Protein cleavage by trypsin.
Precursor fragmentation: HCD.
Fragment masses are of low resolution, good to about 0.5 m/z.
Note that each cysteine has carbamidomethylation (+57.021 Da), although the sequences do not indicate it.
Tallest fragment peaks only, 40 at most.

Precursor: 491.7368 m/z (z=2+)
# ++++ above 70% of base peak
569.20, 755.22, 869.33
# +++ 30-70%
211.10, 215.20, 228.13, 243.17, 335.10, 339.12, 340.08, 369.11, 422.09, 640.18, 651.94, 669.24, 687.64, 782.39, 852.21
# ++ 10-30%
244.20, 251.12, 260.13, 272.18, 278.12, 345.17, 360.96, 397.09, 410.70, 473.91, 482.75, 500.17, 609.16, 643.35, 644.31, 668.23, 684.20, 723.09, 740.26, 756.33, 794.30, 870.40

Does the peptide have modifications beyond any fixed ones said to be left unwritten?
None.

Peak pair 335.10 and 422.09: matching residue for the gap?
The observed gap, 86.99, agrees with the residue mass of serine (S), 87.03.

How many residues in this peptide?
Length: 9 residues.

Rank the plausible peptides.
LNDAFSGMK
Estimated probability: 0.99

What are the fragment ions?
| m/z | ion |
|---|---|
| 228.13 | b(2) |
| 260.13 | y(2)-H2O |
| 278.12 | y(2) |
| 335.10 | y(3) |
| 397.09 | b(4)-NH3 |
| 422.09 | y(4) |
| 482.75 | p-H2O^2+ |
| 569.20 | y(5) |
| 640.18 | y(6) |
| 755.22 | y(7) |
| 756.33 | y(7) isotope |
| 869.33 | y(8) |
| 870.40 | y(8) isotope |

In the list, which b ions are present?
b2.

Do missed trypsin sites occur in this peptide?
Zero missed sites.

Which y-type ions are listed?
y2, y3, y4, y5, y6, y7 and y8.